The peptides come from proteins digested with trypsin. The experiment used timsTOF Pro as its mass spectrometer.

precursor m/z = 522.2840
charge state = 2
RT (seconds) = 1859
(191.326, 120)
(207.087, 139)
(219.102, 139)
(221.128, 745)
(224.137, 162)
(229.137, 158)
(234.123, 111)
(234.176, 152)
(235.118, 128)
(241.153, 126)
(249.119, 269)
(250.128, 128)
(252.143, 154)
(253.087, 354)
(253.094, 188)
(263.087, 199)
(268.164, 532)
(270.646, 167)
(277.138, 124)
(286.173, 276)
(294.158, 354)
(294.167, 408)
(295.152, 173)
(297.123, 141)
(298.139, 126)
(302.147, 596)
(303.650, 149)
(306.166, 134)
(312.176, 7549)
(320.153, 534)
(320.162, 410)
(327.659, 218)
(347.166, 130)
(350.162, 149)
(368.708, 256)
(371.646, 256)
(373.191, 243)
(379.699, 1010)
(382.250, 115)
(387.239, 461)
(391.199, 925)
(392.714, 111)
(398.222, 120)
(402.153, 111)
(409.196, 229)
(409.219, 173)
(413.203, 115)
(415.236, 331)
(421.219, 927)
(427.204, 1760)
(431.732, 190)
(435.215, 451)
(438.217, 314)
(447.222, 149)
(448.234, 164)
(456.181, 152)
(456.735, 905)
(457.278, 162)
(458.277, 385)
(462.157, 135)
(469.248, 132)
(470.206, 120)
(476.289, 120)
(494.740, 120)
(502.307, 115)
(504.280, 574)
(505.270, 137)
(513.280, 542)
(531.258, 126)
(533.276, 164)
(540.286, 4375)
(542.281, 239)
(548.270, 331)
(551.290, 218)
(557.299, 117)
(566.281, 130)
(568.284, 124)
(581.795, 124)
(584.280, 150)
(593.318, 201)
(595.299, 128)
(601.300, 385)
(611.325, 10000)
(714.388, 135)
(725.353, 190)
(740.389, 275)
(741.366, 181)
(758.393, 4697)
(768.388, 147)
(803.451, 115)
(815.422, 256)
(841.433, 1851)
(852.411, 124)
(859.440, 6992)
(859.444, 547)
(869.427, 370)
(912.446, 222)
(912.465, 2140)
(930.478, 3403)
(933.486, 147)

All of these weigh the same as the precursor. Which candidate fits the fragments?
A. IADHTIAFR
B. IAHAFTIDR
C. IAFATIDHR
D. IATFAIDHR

D, which is IATFAIDHR. Per candidate, the matched b and y ions number 2 for A, 5 for B, 7 for C and 12 for D.

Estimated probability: 0.99
Fragment annotation: 253.094 int. DH, 268.164 b(3)-H2O, 270.646 y(4)²⁺, 286.173 b(3), 294.167 y(2)-H2O, 295.152 y(2)-NH3, 306.166 y(5)²⁺, 312.176 y(2), 379.699 y(6)²⁺, 391.199 int. ATFA, 409.196 y(3)-H2O, 415.236 b(4)-H2O, 421.219 y(7)-H2O²⁺, 427.204 y(3), 447.222 int. FAID, 456.735 y(8)-H2O²⁺, 504.280 b(5), 513.280 parent-H2O²⁺, 540.286 y(4), 593.318 y(5)-H2O, 611.325 y(5), 740.389 y(6)-H2O, 741.366 y(6)-NH3, 758.393 y(6), 841.433 y(7)-H2O, 859.440 y(7), 912.465 y(8)-H2O, 930.478 y(8)